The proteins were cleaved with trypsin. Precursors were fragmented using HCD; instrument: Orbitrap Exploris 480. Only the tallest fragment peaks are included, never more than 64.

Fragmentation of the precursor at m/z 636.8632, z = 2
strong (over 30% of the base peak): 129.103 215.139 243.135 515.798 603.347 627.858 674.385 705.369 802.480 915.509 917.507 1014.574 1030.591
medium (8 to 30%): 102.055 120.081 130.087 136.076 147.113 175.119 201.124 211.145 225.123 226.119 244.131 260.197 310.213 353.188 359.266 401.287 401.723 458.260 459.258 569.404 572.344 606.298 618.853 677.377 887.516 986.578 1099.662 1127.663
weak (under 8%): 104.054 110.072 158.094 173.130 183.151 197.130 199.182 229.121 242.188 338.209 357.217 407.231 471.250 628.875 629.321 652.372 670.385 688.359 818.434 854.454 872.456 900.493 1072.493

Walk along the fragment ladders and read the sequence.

A neutral mass of 1271.712 Da follows from the precursor at m/z 636.8632 with charge 2+.

y series, read from the C-terminus, beginning at water plus a proton (19.018):
y1 175.119: +156.101 = R
y3 401.287: +226.168 = maybe L/I + L/I
y5 603.347: +202.060 = a gap that could be A + M, or C + V, or D + S
y6 674.385: +71.038 = A
y7 802.480: +128.095 = K
y8 917.507: +115.027 = D
y9 1030.591: +113.084 = L/I
The gap from the last y ion to the whole peptide (MH+) is 242.13, which corresponds to a gap that could be E + L/I, or K + N

Here is the b series, read from the N-terminus and starting from a proton (1.007):
b2 243.135: +242.128 = a gap that could be E + L/I, or K + N
b4 471.250: +228.115 = a gap that could be D + L/I, or E + V
b6 670.385: +199.135 = a gap that could be A + K

That gives (242.128 Da)LDKA(202.060 Da)(226.168 Da)R; these steps do not settle the rest. Mass does not tell L from I, so L stands for either.

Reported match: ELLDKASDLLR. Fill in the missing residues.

Gap 242.128 -> EL (242.127)
Gap 202.060 -> SD (202.059)
Gap 226.168 -> LL (226.168)
Total: 1271.709 Da calculated, 1271.712 Da from the precursor.

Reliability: almost certain
Annotated peaks:
627.858	precursor-H2O 2+
674.385	y6
917.507	y8
215.139	a2
802.480	y7
1030.591	y9
243.135	b2
603.347	y5
515.798	y9 2+
401.287	y3
175.119	y1
572.344	y10 2+
459.258	y8 2+
244.131	int. DK
102.055	a1
225.123	b2-H2O
201.124	int. LD-CO
158.094	y1-NH3
652.372	b6-H2O
229.121	int. LD
338.209	b3-H2O
670.385	b6
357.217	int. LDK
471.250	b4
Probable co-eluting peptide: RSSAFGVPIVLK, charge 2, m/z 637.39; its peaks: y1 147.113, y2 260.197, y3 359.266, y5 569.404, b6 606.298, b7 705.369, b9 915.509, b10 1014.574, b11 1127.663